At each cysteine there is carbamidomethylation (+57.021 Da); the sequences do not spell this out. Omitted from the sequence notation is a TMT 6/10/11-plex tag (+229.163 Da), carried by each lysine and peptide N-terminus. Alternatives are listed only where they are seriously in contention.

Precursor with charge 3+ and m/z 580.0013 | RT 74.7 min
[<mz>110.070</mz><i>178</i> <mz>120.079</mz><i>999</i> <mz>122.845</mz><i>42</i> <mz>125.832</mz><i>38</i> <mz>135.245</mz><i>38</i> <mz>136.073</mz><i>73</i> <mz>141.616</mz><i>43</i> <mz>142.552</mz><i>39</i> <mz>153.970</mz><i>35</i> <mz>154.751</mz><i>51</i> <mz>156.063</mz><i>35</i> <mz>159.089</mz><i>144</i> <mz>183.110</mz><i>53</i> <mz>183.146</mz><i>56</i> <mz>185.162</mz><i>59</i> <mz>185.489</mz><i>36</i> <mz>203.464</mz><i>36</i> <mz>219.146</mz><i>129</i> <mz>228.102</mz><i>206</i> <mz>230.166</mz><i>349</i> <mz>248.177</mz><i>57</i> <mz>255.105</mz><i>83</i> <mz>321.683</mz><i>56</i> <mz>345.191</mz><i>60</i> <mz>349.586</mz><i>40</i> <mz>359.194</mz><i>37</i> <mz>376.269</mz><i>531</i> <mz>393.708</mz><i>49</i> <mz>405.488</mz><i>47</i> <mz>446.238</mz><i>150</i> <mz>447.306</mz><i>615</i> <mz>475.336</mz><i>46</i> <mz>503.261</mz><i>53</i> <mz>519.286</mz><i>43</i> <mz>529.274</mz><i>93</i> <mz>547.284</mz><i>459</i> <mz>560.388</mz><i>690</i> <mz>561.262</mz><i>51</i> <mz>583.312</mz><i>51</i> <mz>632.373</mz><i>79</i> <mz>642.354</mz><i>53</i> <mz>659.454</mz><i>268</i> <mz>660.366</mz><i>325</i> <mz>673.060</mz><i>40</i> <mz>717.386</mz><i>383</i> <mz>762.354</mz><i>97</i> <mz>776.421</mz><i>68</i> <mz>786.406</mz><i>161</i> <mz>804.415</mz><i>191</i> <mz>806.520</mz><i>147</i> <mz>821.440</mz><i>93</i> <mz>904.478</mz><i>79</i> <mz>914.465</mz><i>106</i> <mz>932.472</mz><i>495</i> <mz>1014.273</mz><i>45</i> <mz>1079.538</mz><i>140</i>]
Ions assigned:
mz,ion
120.079,Imm-F
230.166,whole tag
376.269,y1
446.238,b2
447.306,y2
519.286,a3
529.274,b3-H2O
547.284,b3
560.388,y3
632.373,a4
642.354,b4-H2O
659.454,y4
660.366,b4
717.386,b5
776.421,a6
786.406,b6-H2O
804.415,b6
806.520,y5
904.478,a7
914.465,b7-H2O
932.472,b7
1079.538,b8
Putative IDs: {"SETLGSQFVLAK": 0.99}
PTMs: only the fixed ones
Formula: C73[13C]8H134N16[15N]2O23
Mass error: -14.8 ppm
Explained intensity: 75%
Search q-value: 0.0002
Protein: Reticulon-3 (Rtn3, Q9ES97)
Organism: Mus musculus

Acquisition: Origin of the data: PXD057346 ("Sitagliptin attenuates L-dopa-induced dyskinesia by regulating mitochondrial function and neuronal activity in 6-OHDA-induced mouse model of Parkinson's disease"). The sample originates from Mus musculus. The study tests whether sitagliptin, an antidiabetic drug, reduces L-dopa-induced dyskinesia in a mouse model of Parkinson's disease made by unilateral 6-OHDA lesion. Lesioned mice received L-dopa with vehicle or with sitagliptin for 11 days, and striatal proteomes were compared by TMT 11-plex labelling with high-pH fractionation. Protein cleavage by trypsin. Instrument: Orbitrap Exploris 240; fragmentation: HCD.